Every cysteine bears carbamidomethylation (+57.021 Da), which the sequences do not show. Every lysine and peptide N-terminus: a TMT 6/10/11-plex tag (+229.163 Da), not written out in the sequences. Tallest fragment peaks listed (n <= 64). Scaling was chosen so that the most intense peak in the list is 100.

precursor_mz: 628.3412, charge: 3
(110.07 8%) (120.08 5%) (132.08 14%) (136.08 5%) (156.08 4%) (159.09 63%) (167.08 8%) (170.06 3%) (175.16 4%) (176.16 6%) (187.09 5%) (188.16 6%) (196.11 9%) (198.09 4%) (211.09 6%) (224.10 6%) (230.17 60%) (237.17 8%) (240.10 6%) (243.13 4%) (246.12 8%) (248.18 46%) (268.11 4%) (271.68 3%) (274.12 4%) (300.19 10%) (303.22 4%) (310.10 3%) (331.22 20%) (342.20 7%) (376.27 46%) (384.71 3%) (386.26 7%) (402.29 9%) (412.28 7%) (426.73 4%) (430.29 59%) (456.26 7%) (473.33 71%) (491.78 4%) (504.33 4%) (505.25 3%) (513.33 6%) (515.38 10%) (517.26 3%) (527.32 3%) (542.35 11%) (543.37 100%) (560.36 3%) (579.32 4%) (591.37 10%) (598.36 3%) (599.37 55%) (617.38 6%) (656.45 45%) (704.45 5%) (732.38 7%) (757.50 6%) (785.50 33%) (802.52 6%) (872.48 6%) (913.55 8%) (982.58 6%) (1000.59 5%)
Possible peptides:
  TVIIEQSWGS[+79.9663]PK 0.99
Modifications: phosphorylation on S10
Elemental formula: C77[13C]8H138N17[15N]2O26P
Matched intensity: 73%
From protein: 60 kDa heat shock protein, mitochondrial (HSPD1, P10809)
Position in protein: 61-72
Neutral mass: 1882.002 Da
Order taken from the database: W8-S10
Peak annotations:
ion	m/z
imm(W)	159.09
tag ion	230.17
y2++	237.17
internal-IE	243.13
internal-SW-CO	246.12
y3-H3PO4++	271.68
internal-SW	274.12
y4-H3PO4++	300.19
a1	303.22
b1	331.22
y1	376.27
a2	402.29
b2-H2O	412.28
b2	430.29
y2	473.33
a3	515.38
y3-H3PO4	542.35
b3	543.37
y4-H3PO4	599.37
b4	656.45
a5	757.50
b5	785.50
y6-H3PO4	872.48
b6	913.55
b7-H2O	982.58
b7	1000.59

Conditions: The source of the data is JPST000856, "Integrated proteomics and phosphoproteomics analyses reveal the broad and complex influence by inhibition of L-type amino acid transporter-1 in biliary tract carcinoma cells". The sample analysed here came from Homo sapiens. The proteins underwent trypsin digestion. Acquisition instrument: Q Exactive.